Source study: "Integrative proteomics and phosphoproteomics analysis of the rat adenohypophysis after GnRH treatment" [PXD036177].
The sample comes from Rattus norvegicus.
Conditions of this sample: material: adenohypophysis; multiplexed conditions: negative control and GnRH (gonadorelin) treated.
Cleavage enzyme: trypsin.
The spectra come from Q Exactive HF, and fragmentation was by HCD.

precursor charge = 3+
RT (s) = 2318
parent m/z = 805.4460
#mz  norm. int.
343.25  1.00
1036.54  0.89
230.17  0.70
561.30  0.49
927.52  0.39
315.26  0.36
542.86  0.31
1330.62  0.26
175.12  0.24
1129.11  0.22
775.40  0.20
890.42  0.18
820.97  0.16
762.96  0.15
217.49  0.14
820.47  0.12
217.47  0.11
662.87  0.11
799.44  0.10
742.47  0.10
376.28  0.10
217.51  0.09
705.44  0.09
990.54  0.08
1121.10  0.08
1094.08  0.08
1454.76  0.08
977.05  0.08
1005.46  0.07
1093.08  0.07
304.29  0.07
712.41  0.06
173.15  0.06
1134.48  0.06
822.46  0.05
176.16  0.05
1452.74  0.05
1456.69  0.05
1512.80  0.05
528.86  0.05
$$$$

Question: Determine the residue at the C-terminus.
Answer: Arginine, written R.

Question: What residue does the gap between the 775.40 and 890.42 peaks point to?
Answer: The separation is 115.02, consistent with aspartate (D) at residue mass 115.03.

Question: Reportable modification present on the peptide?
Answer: Yes. Modification(s): a TMT 6/10/11-plex tag on the N-terminus and a TMT 6/10/11-plex tag on K6.

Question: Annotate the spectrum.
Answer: [(343.25, "b1"), (1036.54, "y17^2"), (230.17, "cleaved tag"), (561.30, "y5"), (927.52, "b13^2"), (315.26, "a1"), (542.86, "b6^2"), (1330.62, "y12"), (175.12, "y1"), (775.40, "y7"), (890.42, "y8"), (820.97, "b11^2 M+1"), (762.96, "b10^2"), (820.47, "b11^2"), (799.44, "precursor-H2O^3"), (742.47, "internal-PVSTK[TMT6plex]"), (705.44, "b9^2"), (977.05, "b14^2")]

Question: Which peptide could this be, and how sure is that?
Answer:
1) [TMT6plex]-LPVSTK[TMT6plex]PVEDDVDVASER (0.99)